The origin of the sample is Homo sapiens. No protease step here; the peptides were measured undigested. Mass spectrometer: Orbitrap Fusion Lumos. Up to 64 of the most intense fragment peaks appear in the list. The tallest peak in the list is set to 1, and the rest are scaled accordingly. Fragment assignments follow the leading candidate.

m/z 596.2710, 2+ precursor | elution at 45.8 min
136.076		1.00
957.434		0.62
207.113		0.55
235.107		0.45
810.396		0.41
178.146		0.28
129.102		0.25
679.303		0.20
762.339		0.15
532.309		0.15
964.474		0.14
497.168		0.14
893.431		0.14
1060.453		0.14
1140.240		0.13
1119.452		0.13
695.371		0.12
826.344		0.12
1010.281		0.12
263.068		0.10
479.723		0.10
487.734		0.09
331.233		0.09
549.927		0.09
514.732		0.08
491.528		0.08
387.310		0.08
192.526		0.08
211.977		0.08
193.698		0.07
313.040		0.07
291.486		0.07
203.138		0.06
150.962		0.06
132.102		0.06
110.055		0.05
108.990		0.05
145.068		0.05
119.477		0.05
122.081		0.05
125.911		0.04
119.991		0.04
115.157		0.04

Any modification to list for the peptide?
Yes, modified as follows: oxidation on M3.

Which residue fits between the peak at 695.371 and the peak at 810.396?
Observed difference: 115.025. Matching residue: aspartate (D). Residue mass: 115.027.

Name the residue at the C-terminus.
L/I, leucine or isoleucine.

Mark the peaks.
| m/z | ion |
|---|---|
| 132.102 | y1 |
| 136.076 | Y immonium |
| 203.138 | y2 |
| 207.113 | a2 |
| 235.107 | b2 |
| 263.068 | M[+15.9949]D internal |
| 331.233 | y3 |
| 497.168 | b4 |
| 532.309 | y5 |
| 695.371 | y6 |
| 810.396 | y7 |
| 893.431 | y8-CH4SO |
| 957.434 | y8 |
| 964.474 | y9-CH4SO |

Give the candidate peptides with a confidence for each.
- YAM[+15.9949]DYSNKAL [high, 99%]